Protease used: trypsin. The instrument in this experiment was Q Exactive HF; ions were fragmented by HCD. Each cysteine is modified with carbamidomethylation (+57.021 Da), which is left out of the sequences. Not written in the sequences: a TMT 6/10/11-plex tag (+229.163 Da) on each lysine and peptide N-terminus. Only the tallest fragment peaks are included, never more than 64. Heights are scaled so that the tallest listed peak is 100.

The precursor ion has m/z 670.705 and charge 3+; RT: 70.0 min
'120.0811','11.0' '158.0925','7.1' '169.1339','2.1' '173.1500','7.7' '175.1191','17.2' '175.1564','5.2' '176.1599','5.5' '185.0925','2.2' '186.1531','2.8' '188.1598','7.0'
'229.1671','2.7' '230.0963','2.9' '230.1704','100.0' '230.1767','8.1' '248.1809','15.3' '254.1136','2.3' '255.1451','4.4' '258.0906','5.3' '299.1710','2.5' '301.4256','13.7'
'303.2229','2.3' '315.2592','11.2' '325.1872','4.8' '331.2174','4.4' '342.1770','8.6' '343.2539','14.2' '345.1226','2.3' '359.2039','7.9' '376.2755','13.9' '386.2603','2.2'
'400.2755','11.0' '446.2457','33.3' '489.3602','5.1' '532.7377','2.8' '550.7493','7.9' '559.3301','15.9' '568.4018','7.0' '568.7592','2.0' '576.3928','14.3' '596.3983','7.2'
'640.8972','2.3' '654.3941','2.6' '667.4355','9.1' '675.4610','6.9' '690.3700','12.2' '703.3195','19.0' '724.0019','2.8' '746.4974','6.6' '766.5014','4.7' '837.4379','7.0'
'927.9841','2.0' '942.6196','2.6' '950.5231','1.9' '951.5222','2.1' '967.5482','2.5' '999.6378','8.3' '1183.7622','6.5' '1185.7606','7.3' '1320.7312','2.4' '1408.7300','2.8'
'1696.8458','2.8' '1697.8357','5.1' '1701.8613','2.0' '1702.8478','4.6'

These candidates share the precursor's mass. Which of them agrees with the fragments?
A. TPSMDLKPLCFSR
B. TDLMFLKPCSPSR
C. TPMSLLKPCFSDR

B, that is, TDLMFLKPCSPSR.

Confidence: 0.99
Fragment annotation: y1 (175.1191), y3 (359.2039), y6 (703.3195), y9 (1320.7312), b1 (331.2174), b2 (446.2457), b3 (559.3301), b4 (690.3700), b5 (837.4379), b6 (950.5231), b7^2+ (654.3941), y1-17 (158.0925), y3-17 (342.1770), a1 (303.2229), internal PCS (345.1226), internal LKP (568.4018), immonium F (120.0811), tag ion (230.1704), b6 M+1 (951.5222)
Looks chimeric with: LGPVAVSIK, charge 2, m/z 671.45; its peaks: y1 (376.2755), b2 (400.2755), y2 (489.3602), y3 (576.3928), b4 (596.3983), b5 (667.4355), y4 (675.4610), y5 (746.4974), b6 (766.5014), y7 (942.6196), y8 (999.6378)